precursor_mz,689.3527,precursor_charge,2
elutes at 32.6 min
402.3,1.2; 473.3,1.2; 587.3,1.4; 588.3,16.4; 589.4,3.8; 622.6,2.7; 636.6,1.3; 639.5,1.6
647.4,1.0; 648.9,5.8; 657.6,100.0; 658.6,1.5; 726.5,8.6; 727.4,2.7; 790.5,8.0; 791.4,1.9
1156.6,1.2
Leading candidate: (+229.16)-TAADSPNGM(+15.99)LR 0.90
Mods: a TMT 6/10/11-plex tag on the N-terminus and oxidation on M9
Theoretical neutral mass: 1376.6921 Da
Share of listed intensity explained: 81%
Bond coverage: 2 of 10
Organism: Pelagomonas calceolata
Neutral mass: 1376.691 Da
Matched peaks: {"402.3": "b2", "588.3": "b4", "657.6": "b5-18", "658.6": "b5-18 isotope", "790.5": "y7", "791.4": "y7 isotope"}

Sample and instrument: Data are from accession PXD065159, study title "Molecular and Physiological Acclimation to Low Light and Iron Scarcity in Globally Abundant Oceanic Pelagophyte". Sampled organism(s): Pelagomonas calceolata. Recorded for this sample: strain: CCMP1756; material: cells; medium: Aquil synthetic seawater; mixed conditions: iron replete, deplete and resupply at high and low light, day and night, plus pooled reference; fraction: 4. The protein sample was treated with trypsin for digestion. Spectra were acquired by CID fragmentation; the instrument was LTQ Orbitrap Velos. Fragments were measured at unit resolution, so match them within 0.5 m/z.